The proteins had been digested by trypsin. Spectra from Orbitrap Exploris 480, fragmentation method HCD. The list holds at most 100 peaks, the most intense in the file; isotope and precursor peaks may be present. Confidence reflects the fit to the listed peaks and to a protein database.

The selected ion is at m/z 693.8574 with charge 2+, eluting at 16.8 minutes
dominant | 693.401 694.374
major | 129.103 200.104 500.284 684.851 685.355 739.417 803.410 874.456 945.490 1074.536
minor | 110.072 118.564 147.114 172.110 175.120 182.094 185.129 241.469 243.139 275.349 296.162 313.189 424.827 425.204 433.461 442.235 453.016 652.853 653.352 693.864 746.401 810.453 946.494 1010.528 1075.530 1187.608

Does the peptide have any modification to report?
Yes, oxidation on M8.

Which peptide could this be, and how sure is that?
1) QAIEAAGM(+15.99)VPVER (99%)

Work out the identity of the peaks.
m/z 684.851: prec-H2O++
m/z 874.456: y8+
m/z 803.410: y7+
m/z 500.284: y4+
m/z 1074.536: y10+
m/z 685.355: prec-H2O++ isotope
m/z 945.490: y9+
m/z 200.104: b2+
m/z 739.417: y7-CH4SO+
m/z 1075.530: y10+ isotope
m/z 1010.528: y10-CH4SO+
m/z 313.189: b3+
m/z 810.453: y8-CH4SO+
m/z 175.120: y1+
m/z 172.110: a2+
m/z 296.162: b3-NH3+
m/z 1187.608: y11+
m/z 693.864: prec++
m/z 746.401: y6+
m/z 946.494: y9+ isotope
m/z 182.094: b2-H2O+
m/z 442.235: b4+
m/z 185.129: int(AI)
m/z 425.204: b4-NH3+

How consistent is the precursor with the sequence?
Referenced to the computed m/z of 693.8559, the error is +2.1 ppm.